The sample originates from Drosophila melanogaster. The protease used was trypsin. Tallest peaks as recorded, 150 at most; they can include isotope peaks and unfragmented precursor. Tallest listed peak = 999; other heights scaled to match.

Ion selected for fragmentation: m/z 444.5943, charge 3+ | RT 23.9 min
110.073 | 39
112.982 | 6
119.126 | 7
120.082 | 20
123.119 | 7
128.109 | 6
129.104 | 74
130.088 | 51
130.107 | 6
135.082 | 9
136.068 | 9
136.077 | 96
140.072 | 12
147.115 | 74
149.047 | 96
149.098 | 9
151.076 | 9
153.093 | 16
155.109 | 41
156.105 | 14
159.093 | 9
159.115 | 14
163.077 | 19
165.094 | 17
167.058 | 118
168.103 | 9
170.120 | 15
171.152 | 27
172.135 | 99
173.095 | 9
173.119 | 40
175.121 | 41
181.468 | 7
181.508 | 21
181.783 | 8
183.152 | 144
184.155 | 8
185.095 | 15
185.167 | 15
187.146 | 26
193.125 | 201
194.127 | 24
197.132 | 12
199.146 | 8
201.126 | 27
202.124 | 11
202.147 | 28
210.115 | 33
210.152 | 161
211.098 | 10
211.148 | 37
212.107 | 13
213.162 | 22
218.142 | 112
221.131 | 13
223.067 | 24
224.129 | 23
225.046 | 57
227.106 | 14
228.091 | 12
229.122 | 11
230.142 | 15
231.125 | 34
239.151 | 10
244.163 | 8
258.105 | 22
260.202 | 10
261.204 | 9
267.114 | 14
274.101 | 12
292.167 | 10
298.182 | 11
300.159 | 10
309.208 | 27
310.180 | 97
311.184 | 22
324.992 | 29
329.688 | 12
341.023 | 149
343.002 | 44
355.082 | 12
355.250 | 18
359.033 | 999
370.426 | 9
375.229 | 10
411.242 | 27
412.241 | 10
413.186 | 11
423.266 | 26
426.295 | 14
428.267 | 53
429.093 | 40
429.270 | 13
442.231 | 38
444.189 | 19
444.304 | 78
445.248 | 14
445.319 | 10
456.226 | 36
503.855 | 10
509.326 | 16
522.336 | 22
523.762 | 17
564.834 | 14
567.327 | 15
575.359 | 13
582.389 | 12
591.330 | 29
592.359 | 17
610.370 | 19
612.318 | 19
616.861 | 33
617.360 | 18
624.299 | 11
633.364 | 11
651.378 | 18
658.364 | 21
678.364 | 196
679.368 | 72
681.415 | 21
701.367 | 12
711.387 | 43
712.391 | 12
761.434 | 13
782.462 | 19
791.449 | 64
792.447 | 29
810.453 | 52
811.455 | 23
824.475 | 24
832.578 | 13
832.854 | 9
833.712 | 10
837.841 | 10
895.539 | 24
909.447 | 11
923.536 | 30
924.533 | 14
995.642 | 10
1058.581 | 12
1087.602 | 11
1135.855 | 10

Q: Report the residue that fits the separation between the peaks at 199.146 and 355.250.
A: Gap 156.104: arginine (R), residue mass 156.101.

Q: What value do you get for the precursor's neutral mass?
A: Computed: 1330.761 Da. Method: (m/z − 1.00728) × 3.

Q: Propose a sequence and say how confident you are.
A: VVRPGTAEVIYK (0.99)

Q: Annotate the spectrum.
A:
129.104 y1-H2O
130.088 y1-NH3
130.107 y1-H2O isotope
136.077 Imm-Y
147.115 y1
171.152 a2
199.146 b2
218.142 b4-NH3 2+
292.167 y2-H2O
310.180 y2
311.184 y2 isotope
355.250 b3
423.266 y3
509.326 b5
522.336 y4
567.327 y10 2+
592.359 b6-H2O
610.370 b6
616.861 y11 2+
617.360 y11 2+ isotope
633.364 y5-H2O
651.378 y5
681.415 b7
782.462 a8
810.453 b8
811.455 b8 isotope

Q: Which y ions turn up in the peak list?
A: y1, y2, y3, y4, y5, y10 and y11.

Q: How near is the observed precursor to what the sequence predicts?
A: The m/z should be 444.5942 in theory, so the error is +0.1 ppm.

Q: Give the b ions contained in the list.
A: b2, b3, b5, b6, b7 and b8.

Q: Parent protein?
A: LD25519p (CG18259, A9UN96), residues 397 to 408; number of other genes with the same peptide: 2.